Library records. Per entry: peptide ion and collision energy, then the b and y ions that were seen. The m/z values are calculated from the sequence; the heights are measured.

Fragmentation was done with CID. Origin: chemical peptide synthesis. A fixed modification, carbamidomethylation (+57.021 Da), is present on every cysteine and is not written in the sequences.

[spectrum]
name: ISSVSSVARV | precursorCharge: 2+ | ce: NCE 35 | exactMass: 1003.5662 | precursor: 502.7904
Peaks
  pk 201.123 7 "b2"
  pk 274.187 4 "y2"
  pk 288.155 4 "b3"
  pk 345.224 9 "y3"
  pk 359.216 8 "y7^2"
  pk 387.224 14 "b4"
  pk 402.732 2 "y8^2"
  pk 444.293 17 "y4"
  pk 446.248 9 "y9^2"
  pk 474.256 6 "b5"
  pk 531.325 14 "y5"
  pk 618.357 100 "y6"
  pk 660.356 2 "b7"
  pk 717.425 6 "y7"
  pk 804.457 19 "y8"
  pk 891.489 5 "y9"

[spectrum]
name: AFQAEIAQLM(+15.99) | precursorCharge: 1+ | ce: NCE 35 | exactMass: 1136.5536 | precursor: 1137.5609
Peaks
  pk 407.196 3 "y3"
  pk 418.208 1 "b4"
  pk 478.233 8 "y4"
  pk 547.251 5 "b5"
  pk 591.317 8 "y5"
  pk 660.335 20 "b6"
  pk 720.360 3 "y6"
  pk 731.372 25 "b7"
  pk 791.397 4 "y7"
  pk 859.431 47 "b8"
  pk 919.455 4 "y8"
  pk 972.515 100 "b9"

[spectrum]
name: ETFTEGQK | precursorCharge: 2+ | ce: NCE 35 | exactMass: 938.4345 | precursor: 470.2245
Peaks
  pk 147.113 3 "y1"
  pk 231.098 2 "b2"
  pk 332.193 22 "y3"
  pk 355.179 14 "y6^2"
  pk 461.235 100 "y4"
  pk 562.283 12 "y5"
  pk 709.352 6 "y6"

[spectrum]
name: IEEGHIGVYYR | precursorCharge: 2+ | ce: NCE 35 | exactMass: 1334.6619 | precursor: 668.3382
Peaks
  pk 243.134 5 "b2"
  pk 338.182 5 "y2"
  pk 372.177 1 "b3"
  pk 454.243 16 "y7^2"
  pk 482.754 13 "y8^2"
  pk 501.246 28 "y3"
  pk 547.275 32 "y9^2"
  pk 566.257 31 "b5"
  pk 600.314 9 "y4"
  pk 611.796 21 "y10^2"
  pk 657.336 100 "y5"
  pk 679.341 19 "b6"
  pk 736.362 6 "b7"
  pk 770.420 53 "y6"
  pk 835.431 15 "b8"
  pk 907.478 12 "y7"
  pk 964.500 19 "y8"
  pk 998.494 5 "b9"
  pk 1093.542 18 "y9"
  pk 1161.557 4 "b10"
  pk 1222.585 2 "y10"

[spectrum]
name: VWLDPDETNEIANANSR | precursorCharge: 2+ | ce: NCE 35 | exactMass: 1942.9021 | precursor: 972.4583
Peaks
  pk 286.155 9 "b2"
  pk 376.194 6 "y3"
  pk 399.239 7 "b3"
  pk 447.231 10 "y4"
  pk 514.266 27 "b4"
  pk 545.268 1 "y10^2"
  pk 561.274 15 "y5"
  pk 611.319 3 "b5"
  pk 632.311 43 "y6"
  pk 715.829 25 "y13^2"
  pk 726.346 2 "b6"
  pk 745.395 20 "y7"
  pk 773.342 8 "y14^2"
  pk 829.884 34 "y15^2"
  pk 855.388 10 "b7"
  pk 874.438 8 "y8"
  pk 922.924 8 "y16^2"
  pk 956.436 7 "b8"
  pk 988.481 12 "y9"
  pk 1070.479 4 "b9"
  pk 1089.528 18 "y10"
  pk 1199.521 14 "b10"
  pk 1218.571 10 "y11"
  pk 1312.606 21 "b11"
  pk 1333.598 4 "y12"
  pk 1383.643 15 "b12"
  pk 1430.651 100 "y13"
  pk 1497.686 5 "b13"
  pk 1545.678 39 "y14"
  pk 1568.723 8 "b14"
  pk 1658.762 12 "y15"
  pk 1769.798 2 "b16"

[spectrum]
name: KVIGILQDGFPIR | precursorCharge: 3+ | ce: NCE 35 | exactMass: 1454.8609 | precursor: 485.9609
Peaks
  pk 175.119 2 "y1"
  pk 193.132 10 "y3^2"
  pk 228.171 3 "b2"
  pk 266.666 4 "y4^2"
  pk 288.203 3 "y2"
  pk 295.176 2 "y5^2"
  pk 312.726 9 "b6^2"
  pk 341.255 14 "b3"
  pk 352.690 7 "y6^2"
  pk 376.755 21 "b7^2"
  pk 385.256 87 "y3"
  pk 398.276 3 "b4"
  pk 416.719 21 "y7^2"
  pk 434.269 28 "b8^2"
  pk 462.779 20 "b9^2"
  pk 473.261 80 "y8^2"
  pk 511.360 100 "b5"
  pk 529.803 1 "y9^2"
  pk 532.324 18 "y4"
  pk 536.313 33 "b10^2"
  pk 558.314 11 "y10^2"
  pk 584.840 1 "b11^2"
  pk 589.346 30 "y5"
  pk 614.856 13 "y11^2"
  pk 624.444 29 "b6"
  pk 641.382 4 "b12^2"
  pk 664.390 1 "y12^2"
  pk 704.373 41 "y6"
  pk 752.503 8 "b7"
  pk 832.431 4 "y7"
  pk 867.530 2 "b8"
  pk 924.551 3 "b9"
  pk 1071.620 4 "b10"

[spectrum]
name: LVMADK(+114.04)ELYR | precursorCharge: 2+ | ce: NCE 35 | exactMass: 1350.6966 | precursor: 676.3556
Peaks
  pk 213.160 6 "b2"
  pk 338.182 20 "y2"
  pk 344.200 4 "b3"
  pk 411.727 1 "y5^2"
  pk 415.237 3 "b4"
  pk 451.266 10 "y3"
  pk 469.241 5 "y6^2"
  pk 504.759 6 "y7^2"
  pk 530.264 5 "b5"
  pk 570.279 100 "y8^2"
  pk 580.309 13 "y4"
  pk 619.814 33 "y9^2"
  pk 772.402 6 "b6"
  pk 822.447 16 "y5"
  pk 901.445 5 "b7"
  pk 937.474 25 "y6"
  pk 1008.511 33 "y7"
  pk 1014.529 14 "b8"
  pk 1139.551 31 "y8"
  pk 1177.592 9 "b9"

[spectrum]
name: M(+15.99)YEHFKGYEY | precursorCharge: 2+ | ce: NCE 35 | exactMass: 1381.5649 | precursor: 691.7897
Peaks
  pk 311.106 17 "b2"
  pk 440.149 17 "b3"
  pk 472.219 4 "y7^2"
  pk 474.187 4 "y3"
  pk 531.209 4 "y4"
  pk 536.740 15 "y8^2"
  pk 577.208 17 "b4"
  pk 601.253 100 "b9^2"
  pk 618.272 6 "y9^2"
  pk 724.276 21 "b5"
  pk 806.372 27 "y6"
  pk 852.371 23 "b6"
  pk 909.392 6 "b7"
  pk 943.431 35 "y7"
  pk 1072.456 40 "b8"
  pk 1201.498 6 "b9"